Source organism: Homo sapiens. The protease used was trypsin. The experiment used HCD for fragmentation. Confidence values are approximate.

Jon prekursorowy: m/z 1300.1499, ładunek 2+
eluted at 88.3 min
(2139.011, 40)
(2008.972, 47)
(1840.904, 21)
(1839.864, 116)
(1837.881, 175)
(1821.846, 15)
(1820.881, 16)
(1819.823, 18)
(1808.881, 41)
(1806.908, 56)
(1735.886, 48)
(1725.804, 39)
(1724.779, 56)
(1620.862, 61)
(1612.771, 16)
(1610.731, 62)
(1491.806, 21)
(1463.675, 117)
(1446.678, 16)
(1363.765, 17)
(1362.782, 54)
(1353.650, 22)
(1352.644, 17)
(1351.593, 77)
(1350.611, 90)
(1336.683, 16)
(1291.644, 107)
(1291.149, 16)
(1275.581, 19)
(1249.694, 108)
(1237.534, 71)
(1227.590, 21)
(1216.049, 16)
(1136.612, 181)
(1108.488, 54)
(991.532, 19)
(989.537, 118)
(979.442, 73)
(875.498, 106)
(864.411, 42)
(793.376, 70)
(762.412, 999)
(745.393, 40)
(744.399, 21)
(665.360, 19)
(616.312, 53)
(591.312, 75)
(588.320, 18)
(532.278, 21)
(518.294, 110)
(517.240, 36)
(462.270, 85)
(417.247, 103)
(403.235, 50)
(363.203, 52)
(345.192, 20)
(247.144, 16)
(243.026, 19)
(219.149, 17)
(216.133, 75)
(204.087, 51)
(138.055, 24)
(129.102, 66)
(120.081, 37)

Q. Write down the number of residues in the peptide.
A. Number of residues: 23.

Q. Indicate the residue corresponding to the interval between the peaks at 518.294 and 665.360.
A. Here the gap is 147.066, a match for phenylalanine (F) with its residue mass of 147.068.

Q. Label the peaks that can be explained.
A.
- y4, 417.247
- y5 +T, 518.294
- y6 +F, 665.360
- y7 +P, 762.412
- y8 +I, 875.498
- y9 +N, 989.537
- y10 +F, 1136.612
- y11 +L, 1249.694
- y12 +L, 1362.782
- y13 +E, 1491.806
- y14 +E, 1620.862
- y15 +D, 1735.886
- y16 +A, 1806.908
- y18 +SD, 2008.972
- b2 +SK, 216.133
- b3 +F, 363.203
- b4 +V, 462.270
- b5 +E, 591.312
- b7 +SD, 793.376
- b8 +A, 864.411
- b9 +D, 979.442
- b10 +E, 1108.488
- b11 +E, 1237.534
- b12 +L, 1350.611
- b13 +L, 1463.675
- b14 +F, 1610.731
- b15 +N, 1724.779
- b16 +I, 1837.881
- y1-H2O, 129.102
- y7-H2O, 744.399
- y7-NH3, 745.393
- b3-H2O, 345.192
- b13-NH3, 1446.678
- b16-NH3, 1820.881
- p-H2O(2+), 1291.149
- p-NH3(2+), 1291.644
- internal FV-CO, 219.149
- internal FV, 247.144
- internal PFTGN, 517.240
- internal PFTGNV, 616.312
- F immonium, 120.081

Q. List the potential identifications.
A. SKFVESDADEELLFNIPFTGNVK [near certain]

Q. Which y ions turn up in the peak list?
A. y4, y5, y6, y7, y8, y9, y10, y11, y12, y13, y14, y15, y16 and y18.

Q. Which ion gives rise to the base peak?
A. The signal at m/z 762.412 corresponds to y7, namely the last 7 residues (PFTGNVK), charge 1+.

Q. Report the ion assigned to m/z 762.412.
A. That's y7 at m/z 762.412, in other words the last 7 residues (PFTGNVK), charge 1+.

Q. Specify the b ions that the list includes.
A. b2, b3, b4, b5, b7, b8, b9, b10, b11, b12, b13, b14, b15 and b16.